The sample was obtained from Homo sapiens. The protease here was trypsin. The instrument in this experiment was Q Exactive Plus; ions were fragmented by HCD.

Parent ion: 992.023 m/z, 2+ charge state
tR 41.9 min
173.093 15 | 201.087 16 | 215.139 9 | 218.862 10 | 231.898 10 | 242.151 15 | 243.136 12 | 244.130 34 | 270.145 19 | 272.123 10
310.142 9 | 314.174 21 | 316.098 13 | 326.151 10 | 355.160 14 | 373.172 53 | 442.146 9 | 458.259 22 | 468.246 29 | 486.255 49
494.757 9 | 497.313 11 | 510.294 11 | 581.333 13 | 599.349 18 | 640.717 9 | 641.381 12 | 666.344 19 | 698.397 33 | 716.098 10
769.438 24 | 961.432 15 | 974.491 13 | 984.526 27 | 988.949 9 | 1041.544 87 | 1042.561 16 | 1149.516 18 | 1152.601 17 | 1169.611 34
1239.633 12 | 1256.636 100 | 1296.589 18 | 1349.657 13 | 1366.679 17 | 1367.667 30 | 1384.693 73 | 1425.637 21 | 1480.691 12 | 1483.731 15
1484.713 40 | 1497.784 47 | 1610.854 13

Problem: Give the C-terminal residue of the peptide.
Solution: Lysine, i.e. K.

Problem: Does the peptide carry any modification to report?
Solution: Yes, it carries a heavy SILAC label on K20.

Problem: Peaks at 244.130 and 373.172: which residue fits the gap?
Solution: The separation is 129.042, consistent with glutamate (E) at residue mass 129.043.

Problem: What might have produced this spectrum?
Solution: TAAELLQSQGSQAGGSQTLK[Label:13C(6)15N(2)] - confident

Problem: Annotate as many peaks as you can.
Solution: y4 (497.313), y6 (641.381), y7 (698.397), y8 (769.438), y10 (984.526), y11 (1041.544), y12 (1169.611), y13 (1256.636), y14 (1384.693), y15 (1497.784), y16 (1610.854), b2 (173.093), b3 (244.130), b4 (373.172), b5 (486.255), b6 (599.349), y14-H2O (1366.679), y14-NH3 (1367.667), b4-H2O (355.160), b5-H2O (468.246), b6-H2O (581.333), a5 (458.259), internal-AE (201.087), internal-TL (215.139), internal-LQ (242.151), internal-EL (243.136), internal-AAE (272.123), internal-AEL (314.174)